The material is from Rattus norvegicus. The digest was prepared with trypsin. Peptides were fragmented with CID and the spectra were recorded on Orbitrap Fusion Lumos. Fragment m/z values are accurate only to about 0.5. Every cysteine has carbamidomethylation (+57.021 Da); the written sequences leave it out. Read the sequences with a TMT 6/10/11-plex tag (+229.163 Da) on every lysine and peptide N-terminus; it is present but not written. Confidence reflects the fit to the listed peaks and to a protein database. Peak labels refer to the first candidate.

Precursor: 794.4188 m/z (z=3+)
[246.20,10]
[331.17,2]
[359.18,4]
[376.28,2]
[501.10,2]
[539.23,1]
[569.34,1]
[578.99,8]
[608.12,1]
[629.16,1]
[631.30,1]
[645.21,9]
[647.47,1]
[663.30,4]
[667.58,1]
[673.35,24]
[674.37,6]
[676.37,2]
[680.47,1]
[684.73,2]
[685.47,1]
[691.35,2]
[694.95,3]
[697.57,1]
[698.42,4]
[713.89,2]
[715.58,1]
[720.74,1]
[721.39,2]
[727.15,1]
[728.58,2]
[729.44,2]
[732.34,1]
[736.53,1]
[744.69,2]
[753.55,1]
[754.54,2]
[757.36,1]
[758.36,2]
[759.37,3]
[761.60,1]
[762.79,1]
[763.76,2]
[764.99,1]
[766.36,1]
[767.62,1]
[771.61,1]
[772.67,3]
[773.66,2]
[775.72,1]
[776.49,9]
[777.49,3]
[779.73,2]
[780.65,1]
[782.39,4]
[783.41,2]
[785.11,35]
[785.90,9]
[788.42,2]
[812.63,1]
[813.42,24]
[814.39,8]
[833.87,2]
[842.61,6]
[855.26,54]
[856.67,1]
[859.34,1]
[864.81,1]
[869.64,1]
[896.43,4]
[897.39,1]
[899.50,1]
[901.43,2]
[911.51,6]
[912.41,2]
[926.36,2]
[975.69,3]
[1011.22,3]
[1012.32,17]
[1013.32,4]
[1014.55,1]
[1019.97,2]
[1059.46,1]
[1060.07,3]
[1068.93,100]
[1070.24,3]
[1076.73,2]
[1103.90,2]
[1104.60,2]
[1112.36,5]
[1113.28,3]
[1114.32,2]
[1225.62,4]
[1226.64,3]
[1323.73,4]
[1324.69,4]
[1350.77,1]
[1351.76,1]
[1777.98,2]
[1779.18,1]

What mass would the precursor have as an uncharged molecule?
(m/z − 1.00728) × 3 = 2380.235 Da.

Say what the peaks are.
246.20 y2, 359.18 b1, 578.99 y10^2+, 673.35 y6, 674.37 y6 isotope, 691.35 b10^2+, 698.42 b4, 728.58 y13^2+, 785.11 y14^2+, 813.42 b5, 814.39 b5 isotope, 842.61 y15^2+, 855.26 b13^2+, 911.51 b14^2+, 975.69 b15^2+, 1011.22 b16^2+, 1012.32 y18^2+, 1068.93 b17^2+, 1225.62 b9, 1226.64 b9 isotope

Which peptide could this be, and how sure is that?
EPIEDLSPDRVLDLQADAR (confidence 99%)

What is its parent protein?
Endoplasmic reticulum transmembrane helix translocase (Atp13a1, A6KAB6), residues 356 to 374.

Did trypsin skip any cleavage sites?
No cut occurred after R10, so the count is 1.